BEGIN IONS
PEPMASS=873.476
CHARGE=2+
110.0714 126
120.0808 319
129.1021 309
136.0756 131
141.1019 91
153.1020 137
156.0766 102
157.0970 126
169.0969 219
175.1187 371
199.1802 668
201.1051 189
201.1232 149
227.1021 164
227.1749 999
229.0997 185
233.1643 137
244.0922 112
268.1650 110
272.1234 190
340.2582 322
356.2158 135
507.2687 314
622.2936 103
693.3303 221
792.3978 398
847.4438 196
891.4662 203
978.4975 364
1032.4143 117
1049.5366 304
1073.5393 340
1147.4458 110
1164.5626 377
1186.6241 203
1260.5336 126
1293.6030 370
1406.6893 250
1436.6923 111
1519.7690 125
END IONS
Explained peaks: 227.1749: b2; 199.1802: a2; 792.3978: y7; 1164.5626: y11; 175.1187: y1; 1293.6030: y12; 978.4975: y9; 340.2582: b3; 507.2687: y4; 1049.5366: y10; 1406.6893: y13; 693.3303: y6; 891.4662: y8; 356.2158: int. ILE; 1519.7690: y14; 622.2936: y5
Putative IDs: {"LIILEDASVVADW[Trp->Kynurenin]AAR": 0.85, "something else": 0.15}
Modified residues: oxidation to kynurenine on W13
Theoretical neutral mass: 1744.9360 Da
Share of listed intensity explained: 58%
Backbone bonds with an ion: 12 of 15
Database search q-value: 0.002
Precursor neutral mass: 1744.937 Da
Residues the ladder does not order: W13-A15

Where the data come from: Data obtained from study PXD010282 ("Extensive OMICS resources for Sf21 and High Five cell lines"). The study's record names Spodoptera frugiperda and Trichoplusia ni. Recorded for this sample: strain: Sf21; material: cells; extract: tryptic peptides, high pH reversed-phase prefractionated; method: MaxQuant Andromeda peak list, HCD FTMS. The peptides come from proteins digested with trypsin. Note that fragments of known charge are reported as if singly charged.